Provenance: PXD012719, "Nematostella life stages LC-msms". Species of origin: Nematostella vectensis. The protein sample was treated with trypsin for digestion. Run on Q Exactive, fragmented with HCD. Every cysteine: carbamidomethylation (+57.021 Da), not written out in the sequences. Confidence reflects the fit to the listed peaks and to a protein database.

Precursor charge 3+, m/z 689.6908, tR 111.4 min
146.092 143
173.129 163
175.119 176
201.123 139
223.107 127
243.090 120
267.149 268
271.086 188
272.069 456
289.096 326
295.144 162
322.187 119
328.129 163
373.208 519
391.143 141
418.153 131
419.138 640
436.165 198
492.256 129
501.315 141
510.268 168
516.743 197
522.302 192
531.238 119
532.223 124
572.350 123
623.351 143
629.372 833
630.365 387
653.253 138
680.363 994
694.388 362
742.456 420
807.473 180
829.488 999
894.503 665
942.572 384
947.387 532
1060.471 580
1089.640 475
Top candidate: FFLGHDDDIISLALHPEK - secure
Modified residues: none
Monoisotopic mass: 2066.0473 Da
Mass error: +1.6 ppm
Bonds covered: 9 of 17
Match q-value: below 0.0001
From protein: Echinoderm microtubule-associated protein-like 6 (NEMVEDRAFT_v1g83511, A7RIZ6)
Protein positions: 56-73
Order not fixed by the main ion series: L3-D8, P16-K18
What each peak is: 267.15 -> a2, 295.14 -> b2, 322.19 -> int ALH, 373.21 -> y3, 492.26 -> y4-H2O, 510.27 -> y4, 623.35 -> y5, 694.39 -> y6, 807.47 -> y7, 894.50 -> y8, 947.39 -> b8, 1060.47 -> b9